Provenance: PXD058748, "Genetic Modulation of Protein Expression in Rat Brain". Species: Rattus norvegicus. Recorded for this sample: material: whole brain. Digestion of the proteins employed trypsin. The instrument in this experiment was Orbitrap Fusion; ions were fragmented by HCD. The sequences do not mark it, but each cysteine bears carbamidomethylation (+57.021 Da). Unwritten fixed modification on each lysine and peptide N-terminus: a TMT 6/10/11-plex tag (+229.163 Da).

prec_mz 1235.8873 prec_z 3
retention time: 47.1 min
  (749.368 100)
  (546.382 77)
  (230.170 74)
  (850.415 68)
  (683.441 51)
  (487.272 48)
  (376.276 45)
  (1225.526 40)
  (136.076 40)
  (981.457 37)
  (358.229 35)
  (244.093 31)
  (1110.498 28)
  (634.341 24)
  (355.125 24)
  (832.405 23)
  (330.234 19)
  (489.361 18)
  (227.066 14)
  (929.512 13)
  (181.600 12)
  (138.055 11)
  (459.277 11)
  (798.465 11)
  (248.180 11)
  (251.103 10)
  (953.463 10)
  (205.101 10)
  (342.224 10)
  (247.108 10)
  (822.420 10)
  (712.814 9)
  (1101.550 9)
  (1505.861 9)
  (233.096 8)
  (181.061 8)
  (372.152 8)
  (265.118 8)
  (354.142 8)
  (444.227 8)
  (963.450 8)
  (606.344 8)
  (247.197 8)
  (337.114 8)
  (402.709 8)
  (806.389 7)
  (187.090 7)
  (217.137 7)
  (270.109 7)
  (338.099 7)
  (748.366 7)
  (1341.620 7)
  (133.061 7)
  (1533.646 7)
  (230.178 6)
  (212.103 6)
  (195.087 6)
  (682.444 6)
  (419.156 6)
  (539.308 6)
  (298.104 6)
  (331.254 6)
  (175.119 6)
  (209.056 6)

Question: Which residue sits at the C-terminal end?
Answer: K (lysine).

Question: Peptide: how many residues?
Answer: Residues: 28.

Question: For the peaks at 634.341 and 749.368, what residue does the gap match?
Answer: The gap equals 115.027 and corresponds to aspartate (D), which has a residue mass of 115.027.

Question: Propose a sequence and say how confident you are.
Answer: QEFDTMEDQAGDYTMLQDQEGDMDHGLK
Confidence in the match: very high, 99%

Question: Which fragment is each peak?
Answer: 749.368 b4; 546.382 y3; 230.170 tag ion; 850.415 b5; 683.441 y4; 487.272 b2; 376.276 y1; 1225.526 b8; 136.076 immonium Y; 981.457 b6; 358.229 b1; 244.093 int. DQ; 1110.498 b7; 634.341 b3; 832.405 b5-18; 330.234 a1; 489.361 y2; 929.512 y6; 459.277 a2; 798.465 y5; 953.463 a6; 205.101 int. TM-28; 342.224 y4^2; 247.108 int. YT-18; 822.420 a5; 1101.550 y8; 233.096 int. TM; 372.152 int. QDQ; 265.118 int. YT; 963.450 b6-18; 606.344 a3; 195.087 int. HG